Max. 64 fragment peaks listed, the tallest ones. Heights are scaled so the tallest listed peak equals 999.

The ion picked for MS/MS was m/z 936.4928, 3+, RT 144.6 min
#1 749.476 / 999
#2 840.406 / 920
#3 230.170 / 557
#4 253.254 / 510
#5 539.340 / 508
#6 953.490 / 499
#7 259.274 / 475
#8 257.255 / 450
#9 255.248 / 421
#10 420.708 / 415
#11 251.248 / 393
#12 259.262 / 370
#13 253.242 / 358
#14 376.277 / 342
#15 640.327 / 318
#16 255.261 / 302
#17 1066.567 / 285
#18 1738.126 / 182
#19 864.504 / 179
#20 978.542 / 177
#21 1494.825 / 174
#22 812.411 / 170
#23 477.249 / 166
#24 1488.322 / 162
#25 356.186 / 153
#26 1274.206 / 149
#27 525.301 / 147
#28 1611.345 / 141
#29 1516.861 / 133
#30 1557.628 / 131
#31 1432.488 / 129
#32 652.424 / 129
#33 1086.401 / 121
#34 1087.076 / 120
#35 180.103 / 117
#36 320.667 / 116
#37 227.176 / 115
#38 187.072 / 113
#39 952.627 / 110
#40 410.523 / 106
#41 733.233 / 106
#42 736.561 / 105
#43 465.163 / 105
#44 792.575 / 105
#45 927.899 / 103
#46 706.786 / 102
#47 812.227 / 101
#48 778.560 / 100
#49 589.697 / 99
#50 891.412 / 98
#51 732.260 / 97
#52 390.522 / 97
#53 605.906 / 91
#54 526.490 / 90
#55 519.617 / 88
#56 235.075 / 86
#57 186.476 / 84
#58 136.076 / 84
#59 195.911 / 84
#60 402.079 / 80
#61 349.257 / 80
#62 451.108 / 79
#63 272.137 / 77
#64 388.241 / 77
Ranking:
1) (+229.16)-ASHDAEILLM(+15.99)STDSINDPLYK(+229.16)	0.99
Elemental formula: C117[13C]8H201N27[15N]2O41S; Theoretical neutral mass: 2806.4465 Da; Precursor mass error: +3.6 ppm; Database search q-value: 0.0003; Source protein: Farnesoic acid O-methyl transferase domain-containing protein (MGAL_10B025937, A0A8B6BT39); Organism: Mytilus galloprovincialis; Neutral mass: 2806.457 Da; Residues the ladder does not order: A1-S2, L9-I15
Fragment ions: 136.076 is imm(Y); 187.072 is int(DA); 227.176 is int(IL); 230.170 is intact tag; 235.075 is int(M(+15.99)S); 320.667 is b4++; 356.186 is b5++; 376.277 is y1; 388.241 is b2; 420.708 is b6++; 477.249 is b7++; 525.301 is b3; 539.340 is y2; 640.327 is b4; 652.424 is y3; 749.476 is y4; 812.411 is a6; 840.406 is b6; 864.504 is y5; 953.490 is b7; 978.542 is y6; 1066.567 is b8

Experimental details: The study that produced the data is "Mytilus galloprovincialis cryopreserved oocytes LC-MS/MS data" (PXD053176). Sample from Mytilus galloprovincialis. The study tests how two cryoprotectants, dimethyl sulfoxide and ethylene glycol, affect Mediterranean mussel oocytes, either alone with flash freezing or followed by monitored slow freezing, against seawater controls. Oocytes from four females were split into five treatments. The 20 samples were TMT-labelled and pooled, so each run holds a mix of conditions. The sample: material: oocytes; multiplexed conditions: seawater control, DMSO 1.5 M, ethylene glycol 1.5 M, each cryoprotectant with flash freezing or monitored slow freezing; fraction: 4. enzyme=trypsin. Acquisition instrument: LTQ Orbitrap Elite.